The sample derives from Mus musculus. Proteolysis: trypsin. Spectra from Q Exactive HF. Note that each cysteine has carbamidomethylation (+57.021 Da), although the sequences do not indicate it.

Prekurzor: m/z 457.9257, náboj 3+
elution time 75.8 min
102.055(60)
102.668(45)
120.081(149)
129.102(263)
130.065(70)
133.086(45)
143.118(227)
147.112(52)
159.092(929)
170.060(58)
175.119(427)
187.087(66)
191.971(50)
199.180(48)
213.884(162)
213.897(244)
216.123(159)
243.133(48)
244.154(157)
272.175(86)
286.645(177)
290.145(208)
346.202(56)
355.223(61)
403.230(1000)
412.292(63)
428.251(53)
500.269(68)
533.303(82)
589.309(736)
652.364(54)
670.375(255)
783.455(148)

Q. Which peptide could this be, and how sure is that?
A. GLKLEELWLDR
Certainty: 0.99

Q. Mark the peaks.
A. 175.119 is y1 | 290.145 is y2 | 403.230 is y3 | 589.309 is y4 | 412.292 is b4 | 670.375 is b6 | 783.455 is b7 | 286.645 is y4-NH3++ | 652.364 is b6-H2O | 533.303 is b9-NH3++ | 143.118 is a2 | 243.133 is internal LE | 500.269 is internal KLEE | 102.055 is Imm-E | 159.092 is Imm-W

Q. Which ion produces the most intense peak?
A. m/z 403.230 is y3: the last 3 residues (LDR), charge 1+.

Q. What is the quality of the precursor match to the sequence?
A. theoretical_mz=457.9259; error=-0.4 ppm.